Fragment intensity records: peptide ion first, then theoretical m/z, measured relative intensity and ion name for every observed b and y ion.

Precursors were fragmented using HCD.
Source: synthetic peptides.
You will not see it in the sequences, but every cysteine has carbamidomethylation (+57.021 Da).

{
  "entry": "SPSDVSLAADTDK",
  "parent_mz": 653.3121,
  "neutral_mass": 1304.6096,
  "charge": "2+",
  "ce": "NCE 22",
  "mz": [147.113,185.092,262.140,272.124,363.187,387.151,478.214,486.219,549.251,561.270,573.251,609.796,620.289,686.336,733.373,757.373,820.405,828.410,919.473,943.437,1034.500,1044.484,1121.532,1159.511],
  "height": [40,210,40,70,120,270,140,529,230,90,100,420,420,120,250,110,999,60,270,60,160,20,340,40],
  "ion": ["y1","b2","y2","b3","y3","b4","y4","b5","y5","y11(2+)","b6","y12(2+)","y6","b7","y7","b8","y8","b9","y9","b10","y10","b11","y11","b12"]
}

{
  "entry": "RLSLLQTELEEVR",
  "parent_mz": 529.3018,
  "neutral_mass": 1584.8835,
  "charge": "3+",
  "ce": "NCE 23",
  "mz": [175.119,266.640,274.187,292.200,323.182,356.229,357.224,387.703,403.230,406.753,438.227,470.309,471.274,502.256,527.816,532.273,558.798,583.393,592.338,645.357,656.859,711.451,774.399,812.499,875.447,941.541,1003.505,1054.625],
  "height": [90,10,150,170,150,210,20,30,230,260,210,579,110,110,90,749,10,769,50,999,30,509,380,150,679,260,70,30],
  "ion": ["y1","y4(2+)","y2","b5(2+)","y5(2+)","b6(2+)","b3","y6(2+)","y3","b7(2+)","y7(2+)","b4","b8(2+)","y8(2+)","b9(2+)","y4","y9(2+)","b5","b10(2+)","y5","b11(2+)","b6","y6","b7","y7","b8","y8","b9"]
}

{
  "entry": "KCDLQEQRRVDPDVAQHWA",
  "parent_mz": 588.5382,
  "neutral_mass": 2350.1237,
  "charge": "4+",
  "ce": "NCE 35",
  "mz": [276.134,289.133,404.160,413.193,476.905,517.244,526.603,541.252,547.599,580.621,604.300,612.289,646.987,647.320,649.998,688.340,692.673,711.357,714.854,741.684,763.381,774.345,820.894,870.428,905.947,923.437,969.976],
  "height": [270,30,40,160,999,10,20,20,130,50,130,30,120,120,30,30,30,30,330,50,10,20,120,50,280,120,260],
  "ion": ["y2","b2","b3","y3","b11(3+)","b4","y13(3+)","y4","b13(3+)","b14(3+)","b15(3+)","y5","b16(3+)","y11(2+)","y16(3+)","y17(3+)","b17(3+)","y6","b11(2+)","y18(3+)","b12(2+)","b6","b13(2+)","b14(2+)","b15(2+)","y8","b16(2+)"]
}

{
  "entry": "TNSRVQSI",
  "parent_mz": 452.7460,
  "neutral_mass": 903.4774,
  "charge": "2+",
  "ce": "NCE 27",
  "mz": [132.102,216.098,219.134,230.119,279.653,343.683,347.193,387.199,459.231,558.299,686.358,773.390],
  "height": [310,50,609,30,80,30,50,50,340,819,999,310],
  "ion": ["y1","b2","y2","b4(2+)","b5(2+)","b6(2+)","y3","b7(2+)","b4","b5","b6","b7"]
}

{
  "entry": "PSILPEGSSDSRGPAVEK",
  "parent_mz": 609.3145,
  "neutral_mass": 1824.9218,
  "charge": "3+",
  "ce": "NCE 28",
  "mz": [147.113,185.092,276.155,298.176,411.260,422.238,595.294,659.815,708.342,764.884,821.426,843.468,864.942,983.468,1189.581,1415.676],
  "height": [20,100,30,210,100,70,40,30,999,230,110,30,140,10,20,10],
  "ion": ["y1","b2","y2","b3","b4","y8(2+)","y12(2+)","y13(2+)","y14(2+)","y15(2+)","y16(2+)","y8","y17(2+)","b10","y12","y14"]
}

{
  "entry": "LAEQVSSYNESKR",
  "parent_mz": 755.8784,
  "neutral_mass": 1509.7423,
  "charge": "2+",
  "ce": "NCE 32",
  "mz": [175.119,185.128,303.214,314.171,390.246,442.230,485.733,519.289,535.267,541.298,599.297,633.331,663.818,699.336,796.395,883.427,970.459,1069.527,1197.586,1326.628,1397.666],
  "height": [130,290,20,150,100,210,40,40,30,70,80,110,120,100,140,240,999,400,130,60,20],
  "ion": ["y1","b2","y2","b3","y3","b4","y8(2+)","y4","y9(2+)","b5","y10(2+)","y5","y11(2+)","y12(2+)","y6","y7","y8","y9","y10","y11","y12"]
}

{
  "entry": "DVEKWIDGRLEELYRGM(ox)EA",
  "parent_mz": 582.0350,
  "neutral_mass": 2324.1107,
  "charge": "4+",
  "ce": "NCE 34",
  "mz": [215.103,219.098,344.145,428.205,472.240,550.280,579.255,606.822,634.995,654.002,658.320,661.332,671.344,703.014,704.346,720.351,735.865,737.369,742.319,746.028,771.404,777.865,792.407,834.406,855.403,886.430,927.446],
  "height": [879,67,226,27,226,107,93,40,213,213,386,173,213,999,266,466,506,440,293,679,107,946,93,346,53,266,453],
  "ion": ["b2","y2","b3","y7(2+)","b4","b9(2+)","y5","b10(2+)","b15(3+)","b16(3+)","b5","y16(3+)","b11(2+)","b17(3+)","y17(3+)","y12(2+)","b12(2+)","y18(3+)","y6","b18(3+)","b6","y13(2+)","b13(2+)","y14(2+)","y7","b7","y15(2+)"]
}

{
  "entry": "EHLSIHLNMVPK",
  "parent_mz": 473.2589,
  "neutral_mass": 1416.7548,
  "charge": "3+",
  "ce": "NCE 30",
  "mz": [147.113,244.166,267.109,294.662,343.234,351.204,359.188,380.193,415.730,419.734,472.751,476.276,519.792,538.271,576.334,580.309,587.805,588.317,644.863,701.401,717.368,838.460,944.495,1075.535],
  "height": [190,999,300,40,50,20,150,100,50,200,569,50,230,250,250,50,40,190,20,210,60,70,20,40],
  "ion": ["y1","y2","b2","y5(2+)","y3","y6(2+)","b6(2+)","b3","b7(2+)","y7(2+)","b8(2+)","y8(2+)","y9(2+)","b9(2+)","y10(2+)","b5","b10(2+)","y5","y11(2+)","y6","b6","y7","b8","b9"]
}